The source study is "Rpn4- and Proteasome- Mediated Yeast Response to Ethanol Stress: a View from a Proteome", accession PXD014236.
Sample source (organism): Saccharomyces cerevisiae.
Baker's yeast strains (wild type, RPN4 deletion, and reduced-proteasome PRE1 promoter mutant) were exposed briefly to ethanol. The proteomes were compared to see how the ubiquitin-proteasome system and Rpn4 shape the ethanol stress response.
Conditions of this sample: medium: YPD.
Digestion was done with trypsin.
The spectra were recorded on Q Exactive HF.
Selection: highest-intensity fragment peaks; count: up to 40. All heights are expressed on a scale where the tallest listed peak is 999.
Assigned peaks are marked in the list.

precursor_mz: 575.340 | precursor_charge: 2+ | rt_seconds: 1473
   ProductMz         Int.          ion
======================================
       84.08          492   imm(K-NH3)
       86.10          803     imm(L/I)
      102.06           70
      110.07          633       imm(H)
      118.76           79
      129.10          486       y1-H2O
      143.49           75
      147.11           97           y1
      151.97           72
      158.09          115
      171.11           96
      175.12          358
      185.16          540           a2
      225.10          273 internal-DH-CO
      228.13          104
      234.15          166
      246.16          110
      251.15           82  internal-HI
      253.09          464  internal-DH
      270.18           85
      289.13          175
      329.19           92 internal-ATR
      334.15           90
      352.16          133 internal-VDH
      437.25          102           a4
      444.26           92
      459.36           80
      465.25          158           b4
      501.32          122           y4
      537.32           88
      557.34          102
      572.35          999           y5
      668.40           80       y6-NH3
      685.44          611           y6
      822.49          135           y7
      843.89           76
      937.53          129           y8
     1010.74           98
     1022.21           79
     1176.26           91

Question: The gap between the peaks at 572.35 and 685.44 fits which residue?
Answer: The two peaks differ by 113.09; this matches leucine or isoleucine (L/I), residue mass 113.08.

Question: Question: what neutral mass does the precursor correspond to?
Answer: The expression (m/z − 1.00728) × 2 evaluates to 1148.665 Da.

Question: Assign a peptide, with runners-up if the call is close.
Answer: LVDHIATRPK (99%)

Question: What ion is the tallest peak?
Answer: At m/z 572.35: y5, corresponding to the last 5 residues (ATRPK), charge 1+.